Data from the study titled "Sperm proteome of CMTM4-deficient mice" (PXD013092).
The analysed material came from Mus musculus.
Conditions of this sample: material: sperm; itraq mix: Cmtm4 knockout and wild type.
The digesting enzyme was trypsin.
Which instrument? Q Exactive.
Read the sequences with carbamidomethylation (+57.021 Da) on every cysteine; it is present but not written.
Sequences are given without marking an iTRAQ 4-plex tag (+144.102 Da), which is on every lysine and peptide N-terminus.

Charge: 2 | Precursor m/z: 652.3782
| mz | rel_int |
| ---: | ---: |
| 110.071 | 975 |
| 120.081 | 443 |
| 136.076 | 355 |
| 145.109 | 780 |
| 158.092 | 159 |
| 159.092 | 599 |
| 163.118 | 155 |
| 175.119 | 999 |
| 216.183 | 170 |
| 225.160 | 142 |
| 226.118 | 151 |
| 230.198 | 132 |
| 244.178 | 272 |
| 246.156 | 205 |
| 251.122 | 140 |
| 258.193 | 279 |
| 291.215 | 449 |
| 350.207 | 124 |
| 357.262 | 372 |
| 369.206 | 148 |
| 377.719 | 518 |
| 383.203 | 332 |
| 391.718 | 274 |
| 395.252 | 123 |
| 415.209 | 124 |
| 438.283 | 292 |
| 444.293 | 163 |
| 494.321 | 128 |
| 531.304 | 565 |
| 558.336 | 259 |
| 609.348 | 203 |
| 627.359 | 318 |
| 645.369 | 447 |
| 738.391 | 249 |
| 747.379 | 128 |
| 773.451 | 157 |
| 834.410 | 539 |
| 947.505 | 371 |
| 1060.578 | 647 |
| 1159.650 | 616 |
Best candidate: VLISTDVWAR
Assignment confidence: confident
PTMs: only the fixed ones
Molecular formula: C57[13C]3H98N15[15N]O16
Calculated mass: 1302.7418 Da
Backbone bonds with an ion: 7 of 9
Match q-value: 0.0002
Observed mass: 1302.742 Da
Order not fixed by the main ion series: T5-D6, V7-W8
Assignments: 145.109 [cleaved tag], 158.092 [y1-NH3], 159.092 [imm W], 175.119 [y1], 216.183 [a1], 244.178 [b1], 246.156 [y2], 357.262 [b2], 415.209 [y3-NH3], 531.304 [y4], 747.379 [y6], 773.451 [b6], 834.410 [y7], 1060.578 [y9]